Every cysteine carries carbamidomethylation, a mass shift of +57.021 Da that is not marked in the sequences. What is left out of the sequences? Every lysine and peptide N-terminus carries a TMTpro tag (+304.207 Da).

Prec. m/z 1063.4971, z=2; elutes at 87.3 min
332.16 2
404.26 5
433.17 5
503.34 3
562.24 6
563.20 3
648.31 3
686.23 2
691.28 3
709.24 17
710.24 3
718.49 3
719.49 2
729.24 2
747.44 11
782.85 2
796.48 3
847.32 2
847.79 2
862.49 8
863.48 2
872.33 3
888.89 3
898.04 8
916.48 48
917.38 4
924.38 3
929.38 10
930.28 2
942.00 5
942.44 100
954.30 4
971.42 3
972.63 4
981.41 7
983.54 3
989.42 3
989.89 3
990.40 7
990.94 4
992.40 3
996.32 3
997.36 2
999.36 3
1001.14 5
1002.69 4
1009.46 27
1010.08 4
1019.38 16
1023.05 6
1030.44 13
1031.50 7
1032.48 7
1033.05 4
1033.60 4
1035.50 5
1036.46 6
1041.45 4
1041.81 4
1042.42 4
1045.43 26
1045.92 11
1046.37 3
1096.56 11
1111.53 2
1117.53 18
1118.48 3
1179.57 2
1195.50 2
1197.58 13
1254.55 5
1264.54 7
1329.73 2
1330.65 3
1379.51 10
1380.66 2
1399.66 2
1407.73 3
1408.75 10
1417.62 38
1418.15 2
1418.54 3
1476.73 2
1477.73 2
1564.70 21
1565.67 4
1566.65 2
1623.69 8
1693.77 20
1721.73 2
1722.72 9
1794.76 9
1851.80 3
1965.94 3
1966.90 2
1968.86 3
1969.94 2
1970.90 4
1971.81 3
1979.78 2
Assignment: LDDVDFSTGYFETGQQ
ID confidence: confident, 99%
Molecular formula: C88[13C]7H137N19[15N]2O34
Error: -0.7 ppm
Matched intensity: 41%
Bonds covered: 12 of 15
Protein's organism: Streptomyces formicae
Observed mass: 2124.980 Da
Termini: one end was not made by the enzyme
Stretches of unproven order: L1-D3
Peak identities: 332.16 y3, 433.17 y4, 562.24 y5, 563.20 y5 13C, 648.31 b3, 691.28 y6-H2O, 709.24 y6, 710.24 y6 13C, 747.44 b4, 862.49 b5, 863.48 b5 13C, 872.33 y7, 929.38 y8, 930.28 y8 13C, 981.41 a6, 1009.46 b6, 1030.44 y9, 1031.50 y9 13C, 1096.56 b7, 1117.53 y10, 1118.48 y10 13C, 1179.57 b8-H2O, 1197.58 b8, 1254.55 b9, 1264.54 y11, 1379.51 y12, 1380.66 y12 13C, 1399.66 b10-H2O, 1417.62 b10, 1564.70 b11, 1565.67 b11 13C, 1693.77 b12, 1794.76 b13, 1851.80 b14

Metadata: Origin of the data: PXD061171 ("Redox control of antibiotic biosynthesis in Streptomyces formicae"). Organism: Streptomyces formicae. The sample: material: whole-cell biomass; medium: SFM agar; time: 5 days growth. The protease here was trypsin. Spectra were recorded on Orbitrap Eclipse using CID fragmentation. Fragment tolerance: 0.5 m/z.